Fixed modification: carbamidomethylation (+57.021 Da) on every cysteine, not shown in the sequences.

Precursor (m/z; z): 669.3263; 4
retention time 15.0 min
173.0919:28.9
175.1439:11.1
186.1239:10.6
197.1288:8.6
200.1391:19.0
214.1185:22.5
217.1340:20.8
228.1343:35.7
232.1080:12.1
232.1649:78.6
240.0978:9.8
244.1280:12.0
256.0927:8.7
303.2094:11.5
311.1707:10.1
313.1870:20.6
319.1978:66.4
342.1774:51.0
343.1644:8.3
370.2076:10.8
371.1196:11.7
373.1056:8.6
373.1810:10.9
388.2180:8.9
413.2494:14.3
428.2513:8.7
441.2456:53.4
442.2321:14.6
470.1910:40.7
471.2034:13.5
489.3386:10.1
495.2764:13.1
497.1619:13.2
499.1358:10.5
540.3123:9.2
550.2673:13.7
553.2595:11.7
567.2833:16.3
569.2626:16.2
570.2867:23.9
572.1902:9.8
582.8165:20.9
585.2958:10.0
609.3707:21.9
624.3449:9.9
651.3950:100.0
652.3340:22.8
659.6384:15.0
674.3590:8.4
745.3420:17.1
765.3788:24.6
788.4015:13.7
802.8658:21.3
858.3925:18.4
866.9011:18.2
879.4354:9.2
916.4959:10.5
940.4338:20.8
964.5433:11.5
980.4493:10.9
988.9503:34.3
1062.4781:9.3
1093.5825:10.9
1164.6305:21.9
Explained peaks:
  240.10 b2-NH3
  303.21 y2
  370.21 b3
  567.28 b5-H2O
  585.30 b5
  659.64 y16^3
  674.36 y5
  745.34 y12^2
  788.40 y6
  802.87 y13^2
  858.39 y14-NH3^2
  866.90 y14^2
  916.50 y7
  940.43 y15^2
  980.45 y16-NH3^2
  988.95 y16^2
Top hit: QQLQSIPFQDSQDQDKNQQDRK
ID confidence: 0.99
PTMs: none
Elemental formula: C110H176N36O42
Calculated mass: 2673.2743 Da
Precursor mass error: +0.7 ppm
Explained intensity: 20%
Stretches of unproven order: Q1-L3, Q4-S5, S11-D15, Q18-D20, R21-K22
Likely also present: TAAENDFVTLKK [z=2] - b2 173.09, b3 244.13, y4 489.34, y8 964.54, y9 1093.58, y10 1164.63

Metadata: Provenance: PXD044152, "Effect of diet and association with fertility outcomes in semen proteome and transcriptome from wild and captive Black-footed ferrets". The sample was obtained from Mustela nigripes. Semen pellets lysed in RIPA buffer with protease/phosphatase inhibitors; S-Trap tryptic digestion; C18 nanoLC (60 min) on Orbitrap Exploris 480, data-dependent top-30 HCD acquisition; label-free quantification with MSFragger/IonQuant. The proteins underwent trypsin digestion.